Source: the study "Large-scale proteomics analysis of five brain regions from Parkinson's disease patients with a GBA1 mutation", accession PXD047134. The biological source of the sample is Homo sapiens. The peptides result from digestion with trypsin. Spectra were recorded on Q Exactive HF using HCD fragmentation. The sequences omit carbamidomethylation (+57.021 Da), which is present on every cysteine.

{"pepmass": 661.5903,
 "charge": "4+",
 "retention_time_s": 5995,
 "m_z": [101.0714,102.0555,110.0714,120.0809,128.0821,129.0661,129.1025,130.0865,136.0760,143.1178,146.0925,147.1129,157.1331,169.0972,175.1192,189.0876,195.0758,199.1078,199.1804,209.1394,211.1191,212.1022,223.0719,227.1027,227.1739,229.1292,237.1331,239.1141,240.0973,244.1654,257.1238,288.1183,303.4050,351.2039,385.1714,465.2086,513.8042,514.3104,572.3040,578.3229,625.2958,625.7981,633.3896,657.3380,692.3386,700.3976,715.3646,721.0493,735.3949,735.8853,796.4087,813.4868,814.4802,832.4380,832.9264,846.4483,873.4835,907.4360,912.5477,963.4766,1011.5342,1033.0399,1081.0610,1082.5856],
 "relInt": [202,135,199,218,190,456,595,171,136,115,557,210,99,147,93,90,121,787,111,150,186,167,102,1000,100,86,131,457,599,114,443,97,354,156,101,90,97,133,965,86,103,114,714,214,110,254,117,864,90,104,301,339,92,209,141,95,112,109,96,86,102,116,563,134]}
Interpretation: QQPEPASELGHSLNENVLKPAQEK (confidence 90%)
Chemical formula: C113H183N33O40
Calculated monoisotopic mass: 2642.3300 Da
Mass error: +0.8 ppm
Backbone bonds with an ion: 11 of 23
From protein: Isoform 2 of ADP-ribosylation factor GTPase-activating protein 1 (ARFGAP1, Q8N6T3-2)
Protein's organism: Homo sapiens
Order not shown by the fragments: P3-E4, P5-L9, G10-H11, S12-N14, P20-E23
Peak labels: {"internal PE": 227.1027, "y5": 572.3040, "y20+++": 721.0493, "internal PE-CO": 199.1078, "b2-NH3": 240.0973, "y1-H2O": 129.1025, "y20++": 1081.0610, "b2-H2O": 239.1141, "b2": 257.1238, "y7": 813.4868, "y22+++": 796.4087, "y6": 700.3976, "p-NH3++++": 657.3380, "y1": 147.1129, "y15++": 832.4380, "a1": 101.0714, "imm. H": 110.0714, "y1-NH3": 130.0865, "internal PA": 169.0972, "imm. E": 102.0555, "b17-NH3++": 907.4360, "internal EPAS": 385.1714, "y9++": 513.8042, "internal ASE": 288.1183, "y8": 912.5477, "b4-H2O": 465.2086, "y13++": 735.3949, "a2": 229.1292, "b18-H2O++": 963.4766, "y10++": 578.3229}